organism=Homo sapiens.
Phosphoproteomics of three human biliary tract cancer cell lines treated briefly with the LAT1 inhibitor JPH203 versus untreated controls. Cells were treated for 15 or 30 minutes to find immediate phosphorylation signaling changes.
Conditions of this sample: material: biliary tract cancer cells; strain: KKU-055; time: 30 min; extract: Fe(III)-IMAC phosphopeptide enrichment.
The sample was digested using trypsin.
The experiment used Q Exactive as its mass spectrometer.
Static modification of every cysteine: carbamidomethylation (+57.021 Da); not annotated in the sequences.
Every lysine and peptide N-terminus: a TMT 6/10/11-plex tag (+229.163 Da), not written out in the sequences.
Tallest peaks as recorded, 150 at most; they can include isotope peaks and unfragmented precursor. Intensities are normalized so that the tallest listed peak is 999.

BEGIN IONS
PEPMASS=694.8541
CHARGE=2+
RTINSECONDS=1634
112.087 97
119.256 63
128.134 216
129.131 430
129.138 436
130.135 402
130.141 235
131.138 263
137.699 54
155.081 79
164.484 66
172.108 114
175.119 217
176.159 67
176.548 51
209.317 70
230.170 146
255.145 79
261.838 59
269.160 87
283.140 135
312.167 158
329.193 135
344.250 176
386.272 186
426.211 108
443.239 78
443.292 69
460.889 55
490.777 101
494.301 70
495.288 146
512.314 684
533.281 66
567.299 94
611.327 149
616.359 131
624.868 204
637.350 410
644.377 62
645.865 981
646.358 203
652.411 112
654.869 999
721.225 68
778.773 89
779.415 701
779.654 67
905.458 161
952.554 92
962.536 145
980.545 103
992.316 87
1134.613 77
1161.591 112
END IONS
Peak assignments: y1 = 175.119 | y3 = 329.193 | y4 = 443.239 | y6 = 611.327 | y8 = 779.415 | b1 = 386.272 | b2 = 443.292 | y3-17 = 312.167 | y4-17 = 426.211 | y10-98 = 905.458 | b3-98 = 512.314 | b8-98 = 962.536 | prec-98^2+ = 645.865 | internal PG = 155.081 | internal PAN = 283.140 | immonium R-17 = 112.087 | whole tag = 230.170 | tag reporter = 128.134 | tag reporter = 129.131 | tag reporter = 129.138 | tag reporter = 130.135 | tag reporter = 130.141 | tag reporter = 131.138
Assignment: RGS[Phospho]PAPANPGR
Confidence: 0.99
PTMs: phosphorylation on S3; Formula: C52[13C]4H95N19[15N]O19P; Theoretical neutral mass: 1387.6925 Da; Error: +0.9 ppm; Share of listed intensity explained: 59%; Source protein: Ribosomal protein S6 kinase alpha-4 (RPS6KA4, O75676); Location: 743-753; Protein's organism: Homo sapiens; Measured neutral mass: 1387.694 Da; Stretches of unproven order: P4-A5, P6-A7, P9-G10